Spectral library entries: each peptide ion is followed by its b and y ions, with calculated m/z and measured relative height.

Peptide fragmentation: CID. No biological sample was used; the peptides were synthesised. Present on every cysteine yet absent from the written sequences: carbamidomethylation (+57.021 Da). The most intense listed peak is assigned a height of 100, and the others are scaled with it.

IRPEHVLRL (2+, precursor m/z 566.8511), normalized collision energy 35
250.681	1	y4++
270.192	19	b2+
288.203	1	y2+
317.177	2	b5++
319.211	2	y5++
366.711	11	b6++
401.287	2	y3+
423.253	5	b7++
432.259	8	y7++
496.288	14	b4+
500.355	2	y4+
501.304	60	b8++
510.309	100	y8++
633.347	3	b5+
637.414	16	y5+
732.415	7	b6+
766.457	1	y6+
845.499	5	b7+
863.510	37	y7+
1001.600	1	b8+

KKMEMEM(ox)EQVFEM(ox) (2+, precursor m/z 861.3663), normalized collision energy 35
257.197	1	b2+
295.096	3	y2+
388.238	3	b3+
389.185	1	b6++
442.164	21	y3+
517.280	5	b4+
527.224	1	b8++
541.233	6	y4+
591.254	5	b9++
640.788	5	b10++
648.321	11	b5+
669.291	8	y5+
714.322	15	b11++
777.363	26	b6+
778.843	100	b12++
797.319	78	y12++
798.334	8	y6+
924.399	5	b7+
945.369	4	y7+
1053.441	10	b8+
1074.412	3	y8+
1181.500	17	b9+
1205.452	4	y9+
1280.568	44	b10+
1334.495	2	y10+
1427.637	30	b11+
1465.535	3	y11+
1556.679	6	b12+
1593.630	5	y12+

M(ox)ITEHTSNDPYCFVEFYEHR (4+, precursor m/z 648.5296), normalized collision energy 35
221.114	3	y3++
251.122	1	y5+++
261.127	10	b2+
294.136	1	y6+++
302.646	1	y4++
312.178	5	y2+
327.159	2	y7+++
362.174	2	b3+
365.165	2	b6++
376.180	7	y5++
376.182	7	y8+++
429.526	2	y9+++
440.701	3	y6++
441.220	9	y3+
465.703	1	b8++
483.880	5	y10+++
490.235	6	y7++
491.217	13	b4+
516.231	32	y11+++
523.216	22	b9++
554.573	9	y12+++
563.769	13	y8++
592.588	6	y13+++
604.284	17	y4+
621.598	20	y14+++
628.276	82	b5+
643.785	1	y9++
653.274	1	b11++
655.281	2	y15+++
700.967	9	y16+++
725.316	13	y10++
729.324	6	b6+
733.290	10	b12++
743.981	12	y17+++
751.352	13	y5+
773.843	86	y11++
777.664	100	y18+++
806.333	7	b19+++
816.356	9	b7+
831.356	23	y12++
856.358	4	b14++
880.395	17	y6+
888.378	18	y13++
920.879	2	b15++
930.399	4	b8+
931.894	4	y14++
979.463	3	y7+
982.418	7	y15++
1045.426	8	b9+
1050.947	1	y16++
1075.945	1	b17++
1126.532	3	y8+
1140.467	1	b18++
1208.996	1	b19++
1222.534	1	y19++

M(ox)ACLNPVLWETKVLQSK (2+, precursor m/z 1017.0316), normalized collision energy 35
362.203	2	y3+
379.110	11	b3+
475.287	7	y4+
492.194	7	b4+
574.356	11	y5+
606.237	14	b5+
616.356	10	y10++
702.451	12	y6+
703.290	10	b6+
714.417	8	y12++
730.357	3	b12++
771.438	9	y13++
779.891	5	b13++
802.359	20	b7+
803.499	21	y7+
827.980	14	y14++
836.433	10	b14++
900.463	10	b15++
907.995	27	y15++
915.443	31	b8+
932.541	43	y8+
943.514	48	y16++
943.979	48	b16++
1101.522	18	b9+
1118.620	48	y9+
1230.565	18	b10+
1231.704	32	y10+
1330.773	6	y11+
1331.612	8	b11+
1427.826	100	y12+
1459.707	4	b12+
1541.869	30	y13+
1558.776	10	b13+
1654.953	9	y14+
1671.860	10	b14+
1799.918	10	b15+
1814.983	3	y15+
1886.020	3	y16+
1886.950	2	b16+

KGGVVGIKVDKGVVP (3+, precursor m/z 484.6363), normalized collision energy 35
186.124	1	b2+
215.139	3	y2+
221.145	1	b5++
243.145	1	b3+
249.655	1	b6++
250.166	1	y5++
306.197	1	b7++
307.679	1	y6++
314.207	1	y3+
342.214	1	b4+
357.213	1	y7++
370.245	1	b8++
371.229	1	y4+
419.779	3	b9++
421.261	2	y8++
477.293	2	b10++
477.803	1	y9++
498.303	3	b6+
499.324	3	y5+
506.314	1	y10++
541.340	4	b11++
555.848	1	y11++
569.851	3	b12++
611.388	10	b7+
614.351	2	y6+
619.385	21	b13++
633.893	2	y13++
662.403	21	y14++
668.919	100	b14++
713.419	3	y7+
739.482	1	b8+
838.551	1	b9+
841.514	1	y8+
953.578	1	b10+
954.598	1	y9+
1011.620	1	y10+
1081.673	1	b11+
1110.688	1	y11+
1138.694	1	b12+
1209.757	1	y12+

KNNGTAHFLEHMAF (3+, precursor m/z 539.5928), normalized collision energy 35
166.086	13	y1+
237.123	9	y2+
243.145	1	b2+
253.115	2	y4++
258.132	1	b5++
317.636	1	y5++
357.188	1	b3+
362.180	11	b7++
368.164	3	y3+
374.178	2	y6++
414.210	1	b4+
435.714	9	b8++
447.713	8	y7++
492.257	4	b9++
505.223	5	y4+
515.257	2	b5+
516.242	5	y8++
556.778	4	b10++
586.294	3	b6+
602.284	3	y10++
625.307	67	b11++
630.795	3	y11++
634.265	5	y5+
687.817	12	y12++
690.828	52	b12++
723.353	5	b7+
726.346	100	b13++
744.838	26	y13++
747.349	6	y6+
870.422	1	b8+
894.418	8	y7+
983.506	1	b9+
1031.477	1	y8+
1102.514	1	y9+
1112.548	1	b10+

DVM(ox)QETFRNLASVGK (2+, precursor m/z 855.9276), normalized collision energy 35
303.203	14	y3+
362.138	4	b3+
390.235	34	y4+
422.754	1	y8++
461.272	19	y5+
490.197	3	b4+
496.288	2	y9++
512.232	2	b8++
546.812	3	y10++
569.253	9	b9++
574.356	11	y6+
619.239	8	b5+
625.795	21	b10++
661.314	13	b11++
675.362	12	y12++
688.399	16	y7+
704.830	15	b12++
720.287	4	b6+
748.880	22	y13++
754.364	3	b13++
782.875	6	b14++
798.414	100	y14++
844.500	18	y8+
867.355	1	b7+
991.568	15	y9+
1023.456	13	b8+
1092.616	35	y10+
1137.499	14	b9+
1221.659	11	y11+
1250.583	30	b10+
1321.620	55	b11+
1349.717	11	y12+
1408.653	29	b12+
1496.753	1	y13+
1507.721	51	b13+
1564.742	16	b14+

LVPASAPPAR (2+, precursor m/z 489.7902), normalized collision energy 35
175.119	1	y1+
213.160	2	b2+
246.156	1	y2+
256.153	1	y5++
310.213	1	b3+
335.188	1	y7++
343.209	1	y3+
381.250	1	b4+
383.714	100	y8++
433.248	1	y9++
440.262	5	y4+
468.282	1	b5+
511.299	1	y5+
539.319	3	b6+
598.331	1	y6+
636.372	1	b7+
669.368	1	y7+
733.424	1	b8+
766.421	6	y8+
804.461	1	b9+
865.489	1	y9+

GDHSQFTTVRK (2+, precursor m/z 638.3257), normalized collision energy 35
303.214	4	y2+
310.115	6	b3+
376.227	1	y6++
397.147	4	b4+
402.282	2	y3+
437.688	1	b8++
440.256	1	y7++
483.772	2	y8++
503.330	5	y4+
525.205	6	b5+
552.301	100	y9++
565.273	31	b10++
604.378	9	y5+
609.815	4	y10++
672.274	5	b6+
751.446	16	y6+
773.321	3	b7+
874.369	1	b8+
879.505	10	y7+
966.537	17	y8+
973.437	4	b9+
1103.596	1	y9+
1129.538	1	b10+

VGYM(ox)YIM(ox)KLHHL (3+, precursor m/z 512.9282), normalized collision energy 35
157.097	2	b2+
203.614	1	y3++
260.156	1	y4++
269.161	3	y2+
320.160	1	b3+
324.203	1	y5++
397.721	2	y6++
406.220	3	y3+
454.263	2	y7++
467.196	6	b4+
519.304	1	y4+
535.794	5	y8++
566.282	1	b9++
609.312	12	y9++
630.259	2	b5+
634.812	5	b10++
647.399	2	y5+
690.844	41	y10++
703.341	8	b11++
719.354	100	y11++
743.343	1	b6+
794.434	1	y6+
890.379	1	b7+
907.518	1	y7+
1018.474	1	b8+
1070.582	1	y8+
1131.558	1	b9+
1268.617	1	b10+

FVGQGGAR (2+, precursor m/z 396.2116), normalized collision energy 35
175.119	8	y1+
246.156	3	y2+
247.144	26	b2+
273.143	1	y6++
303.178	7	y3+
304.166	8	b3+
322.677	2	y7++
360.199	23	y4+
432.224	10	b4+
488.258	9	y5+
489.246	4	b5+
545.279	100	y6+
546.267	26	b6+
617.304	2	b7+
644.347	8	y7+

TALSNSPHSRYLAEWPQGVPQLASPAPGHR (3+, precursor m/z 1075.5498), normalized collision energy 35
312.178	1	y2+
361.191	1	y7++
369.199	1	y3+
373.208	1	b4+
448.217	1	b9++
453.251	1	y9++
466.252	7	y4+
487.251	1	b5+
517.281	1	y10++
526.268	1	b10++
537.289	1	y5+
565.807	10	y11++
574.283	1	b6+
607.799	2	b11++
615.341	2	y12++
634.342	13	y6+
643.852	2	y13++
664.341	5	b12++
671.336	1	b7+
699.860	3	b13++
707.881	1	y14++
721.374	14	y7+
756.408	32	y15++
764.381	11	b14++
792.411	13	y8+
808.395	3	b8+
849.447	27	y16++
857.421	31	b15++
895.427	1	b9+
905.495	13	y9+
905.947	13	b16++
913.968	1	y17++
949.487	7	y18++
969.977	4	b17++
998.487	21	b18++
1006.029	1	y19++
1033.554	8	y10+
1048.021	93	b19++
1051.528	2	b10+
1087.561	1	y20++
1096.548	2	b20++
1130.607	100	y11+
1160.577	4	b21++
1165.611	1	y21++
1209.127	2	y22++
1214.591	3	b11+
1217.119	8	b22++
1229.675	5	y12+
1252.638	9	b23++
1286.696	8	y13+
1296.154	11	b24++
1326.183	7	y24++
1327.675	15	b12+
1344.680	1	b25++
1369.699	1	y25++
1380.199	12	b26++
1398.712	9	b13+
1414.755	4	y14+
1426.721	2	y26++
1428.725	2	b27++
1457.236	1	b28++
1470.237	1	y27++
1511.808	25	y15+
1526.779	4	y28++
1527.755	21	b14+
1562.297	1	y29++
1697.887	2	y16+
1713.834	22	b15+
1810.887	1	b16+
1826.930	1	y17+
1897.967	1	y18+
1938.946	1	b17+
1995.967	1	b18+